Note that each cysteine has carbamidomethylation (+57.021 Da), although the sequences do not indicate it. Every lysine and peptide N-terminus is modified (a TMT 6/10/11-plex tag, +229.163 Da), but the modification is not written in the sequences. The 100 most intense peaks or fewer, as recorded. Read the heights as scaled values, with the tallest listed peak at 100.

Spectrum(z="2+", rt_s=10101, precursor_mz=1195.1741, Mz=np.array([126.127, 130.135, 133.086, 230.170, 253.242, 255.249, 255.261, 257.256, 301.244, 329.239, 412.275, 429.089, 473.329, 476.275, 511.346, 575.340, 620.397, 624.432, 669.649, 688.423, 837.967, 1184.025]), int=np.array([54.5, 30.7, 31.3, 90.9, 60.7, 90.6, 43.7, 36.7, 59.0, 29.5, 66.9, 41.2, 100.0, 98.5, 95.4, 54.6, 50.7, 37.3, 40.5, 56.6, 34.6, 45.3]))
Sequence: VM[+15.9949]VIPSLPDSEATALFPK (prob. 90%)
Formula: C104[13C]8H183N21[15N]2O31S | Theoretical neutral mass: 2388.3380 Da | Protein's organism: Cyprinodon variegatus | Observed mass: 2388.334 Da
Fragment annotation:
  126.127 reporter
  130.135 reporter
  230.170 whole tag
  301.244 a1
  329.239 b1
  412.275 b2-CH4SO
  473.329 y2
  476.275 b2
  511.346 b3-CH4SO
  575.340 b3
  620.397 y3
  624.432 b4-CH4SO
  688.423 b4

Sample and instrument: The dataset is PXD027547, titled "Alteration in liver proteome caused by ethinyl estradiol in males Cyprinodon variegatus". The sample was prepared from Cyprinodon variegatus. Conditions of this sample: run type: fraction series; material: liver; sex: male; TMT mix: 5 ethinyl estradiol 100 ng/L pools and 5 solvent control (DMSO) pools; time: 7 days exposure. Enzyme used for proteolysis: trypsin. Instrument used: LTQ Orbitrap Elite.